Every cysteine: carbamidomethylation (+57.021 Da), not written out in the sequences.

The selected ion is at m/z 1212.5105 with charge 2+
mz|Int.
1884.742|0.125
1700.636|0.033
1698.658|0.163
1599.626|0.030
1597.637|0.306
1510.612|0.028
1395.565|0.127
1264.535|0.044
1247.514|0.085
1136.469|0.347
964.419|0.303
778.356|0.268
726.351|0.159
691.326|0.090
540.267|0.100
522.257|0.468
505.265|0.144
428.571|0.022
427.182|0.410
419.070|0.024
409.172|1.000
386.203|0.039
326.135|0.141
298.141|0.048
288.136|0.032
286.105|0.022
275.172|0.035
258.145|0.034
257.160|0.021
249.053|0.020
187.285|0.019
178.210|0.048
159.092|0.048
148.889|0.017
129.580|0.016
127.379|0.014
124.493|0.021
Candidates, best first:
#1 DN[Ammonia-loss]LTLWTSDMQGDGESGETEQK | medium
Measured neutral mass: 2423.006 Da
Assignments:
* 275.172 = y2
* 505.265 = y4
* 691.326 = y6
* 778.356 = y7
* 964.419 = y9
* 1136.469 = y11
* 1264.535 = y12
* 1395.565 = y13
* 1510.612 = y14
* 1597.637 = y15
* 1698.658 = y16
* 1884.742 = y17
* 326.135 = b3
* 427.182 = b4
* 540.267 = b5
* 726.351 = b6
* 257.160 = y2-H2O
* 258.145 = y2-NH3
* 386.203 = y3-H2O
* 1247.514 = y12-NH3
* 409.172 = b4-H2O
* 522.257 = b5-H2O
* 298.141 = a3
* 288.136 = internal WT
* 159.092 = imm W

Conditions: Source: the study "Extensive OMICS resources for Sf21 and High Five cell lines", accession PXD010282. Organisms in this study: Spodoptera frugiperda and Trichoplusia ni. The sample: strain: High Five; material: cells; extract: tryptic peptides, high pH reversed-phase prefractionated; method: MaxQuant Andromeda peak list, HCD FTMS. Protein cleavage by trypsin. Multiply charged fragments may be listed at their singly charged m/z, since the data were charge-deconvoluted.